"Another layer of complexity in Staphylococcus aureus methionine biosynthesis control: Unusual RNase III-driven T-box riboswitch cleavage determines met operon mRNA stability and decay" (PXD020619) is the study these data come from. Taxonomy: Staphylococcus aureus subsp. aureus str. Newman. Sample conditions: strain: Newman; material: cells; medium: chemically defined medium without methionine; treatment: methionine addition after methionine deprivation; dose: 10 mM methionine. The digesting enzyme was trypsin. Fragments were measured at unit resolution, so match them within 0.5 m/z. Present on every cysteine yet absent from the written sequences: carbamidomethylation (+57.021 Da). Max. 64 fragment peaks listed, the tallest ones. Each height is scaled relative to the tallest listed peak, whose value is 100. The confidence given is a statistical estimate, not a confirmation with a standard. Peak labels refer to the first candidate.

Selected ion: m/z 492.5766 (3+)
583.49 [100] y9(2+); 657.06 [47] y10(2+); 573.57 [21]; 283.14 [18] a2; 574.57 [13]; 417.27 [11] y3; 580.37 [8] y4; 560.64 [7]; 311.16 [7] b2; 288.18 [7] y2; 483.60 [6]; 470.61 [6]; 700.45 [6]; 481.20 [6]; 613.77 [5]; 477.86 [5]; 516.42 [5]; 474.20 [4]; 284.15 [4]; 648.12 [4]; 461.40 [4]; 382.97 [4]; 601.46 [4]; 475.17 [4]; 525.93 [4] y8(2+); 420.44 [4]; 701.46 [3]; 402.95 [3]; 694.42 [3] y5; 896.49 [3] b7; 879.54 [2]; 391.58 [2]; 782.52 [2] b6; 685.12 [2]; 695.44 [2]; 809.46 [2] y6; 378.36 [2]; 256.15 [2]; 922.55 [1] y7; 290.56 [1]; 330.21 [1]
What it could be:
1) YFDKIDNYEIR [almost certain]
Theoretical neutral mass: 1474.7092 Da
Share of listed intensity explained: 62%
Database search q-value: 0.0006
Source protein: CamS sex pheromone cAM373 (camS, A0A0H3KHJ9)
Position in protein: 362-372